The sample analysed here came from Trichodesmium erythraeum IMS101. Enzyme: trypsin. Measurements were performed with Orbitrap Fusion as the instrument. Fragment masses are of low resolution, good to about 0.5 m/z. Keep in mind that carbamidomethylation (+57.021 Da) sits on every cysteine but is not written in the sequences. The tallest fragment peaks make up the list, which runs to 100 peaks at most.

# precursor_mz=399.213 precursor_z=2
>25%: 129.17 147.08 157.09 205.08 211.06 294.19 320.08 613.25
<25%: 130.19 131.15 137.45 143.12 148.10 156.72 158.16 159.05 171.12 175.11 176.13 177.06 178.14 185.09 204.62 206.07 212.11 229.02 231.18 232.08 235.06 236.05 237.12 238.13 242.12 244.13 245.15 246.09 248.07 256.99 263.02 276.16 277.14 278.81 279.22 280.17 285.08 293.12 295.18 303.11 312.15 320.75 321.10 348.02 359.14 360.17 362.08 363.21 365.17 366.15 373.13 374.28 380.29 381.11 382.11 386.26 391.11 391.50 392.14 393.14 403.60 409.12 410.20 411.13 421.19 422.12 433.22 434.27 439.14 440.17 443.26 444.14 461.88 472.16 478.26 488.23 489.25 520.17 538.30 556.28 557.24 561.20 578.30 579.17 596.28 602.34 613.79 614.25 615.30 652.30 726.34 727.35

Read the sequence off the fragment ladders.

Converting the precursor at m/z 399.213 (2+) to neutral mass gives 796.411 Da.

Here is the y series, read from the C-terminus and starting from water plus a proton (19.018):
y1 147.08: +128.06 = K/Q
y2 294.19: +147.11 = F
y3 409.12: +114.93 = D
y4 556.28: +147.16 = F
y5 613.25: +56.97 = G
y6 726.34: +113.09 = L/I
Last y ion to MH+: 71.08 = A

The b series is read from the N-terminus and starts from a proton (1.007):
b2 185.09: +184.08 = a gap that fits A + L/I, or P + S (order open)
b3 242.12: +57.03 = G

Match = AIGFDFK, mass (calc.) = 796.412 Da. The steps do not tell L from I or K from Q, so the letters chosen there are not shown by the ladders.

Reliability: 99%
Peak annotations:
157.09	a2
294.19	y2
613.25	y5
147.08	y1
129.17	y1-18
409.12	y3
276.16	y2-18
185.09	b2
556.28	y4
726.34	y6
242.12	b3